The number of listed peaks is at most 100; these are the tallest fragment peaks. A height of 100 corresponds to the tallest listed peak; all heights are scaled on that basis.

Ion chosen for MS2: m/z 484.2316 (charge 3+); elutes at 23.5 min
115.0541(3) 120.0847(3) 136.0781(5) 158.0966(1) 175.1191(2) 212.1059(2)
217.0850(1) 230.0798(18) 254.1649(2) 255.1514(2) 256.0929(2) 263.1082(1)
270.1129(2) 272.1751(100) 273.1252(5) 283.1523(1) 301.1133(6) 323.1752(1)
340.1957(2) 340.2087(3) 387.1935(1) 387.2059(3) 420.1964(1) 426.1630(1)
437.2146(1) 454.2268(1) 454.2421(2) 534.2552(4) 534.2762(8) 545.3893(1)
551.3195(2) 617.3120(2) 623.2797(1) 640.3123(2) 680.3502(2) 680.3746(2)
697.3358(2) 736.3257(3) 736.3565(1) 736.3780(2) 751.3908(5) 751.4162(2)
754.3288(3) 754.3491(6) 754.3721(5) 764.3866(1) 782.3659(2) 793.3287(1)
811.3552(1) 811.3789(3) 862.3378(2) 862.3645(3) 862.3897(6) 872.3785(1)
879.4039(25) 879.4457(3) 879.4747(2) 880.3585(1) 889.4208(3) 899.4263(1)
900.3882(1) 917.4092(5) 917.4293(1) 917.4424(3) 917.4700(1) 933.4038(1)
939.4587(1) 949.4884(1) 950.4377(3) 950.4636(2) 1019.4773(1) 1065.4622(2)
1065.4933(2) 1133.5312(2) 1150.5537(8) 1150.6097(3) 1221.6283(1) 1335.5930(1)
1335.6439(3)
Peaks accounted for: 175.12 = y1 +R; 272.18 = y2 +P; 387.19 = y3 +D; 534.28 = y4 +F; 697.34 = y5 +Y; 811.38 = y6 +N; 939.46 = y7 +K; 1150.55 = y9 +PN; 1221.63 = y10 +A; 115.05 = b2 +GG; 230.08 = b3 +D; 301.11 = b4 +A; 640.31 = b7 +PNK; 754.35 = b8 +N; 917.41 = b9 +Y; 158.10 = y1-NH3; 254.16 = y2-H2O; 255.15 = y2-NH3; 1133.53 = y9-NH3; 623.28 = b7-NH3; 736.33 = b8-H2O; 899.43 = b9-H2O; 900.39 = b9-NH3; 273.13 = a4; 889.42 = a9; 212.11 = internal PN; 263.11 = internal FD; 340.20 = internal PNK; 426.16 = internal YFD; 454.24 = internal PNKN; 617.31 = internal PNKNY; 764.39 = internal PNKNYF; 136.08 = immonium Y
Match: GGDAPNKNYFDPR - 0.99
PTMs: none | Formula: C63H91N19O21 | Mass error: +6.4 ppm | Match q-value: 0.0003 | Neutral mass: 1449.673 Da

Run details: Organisms in this study: Arabidopsis thaliana and Zea mays. For digestion, trypsin was used. Instrument: TripleTOF 5600.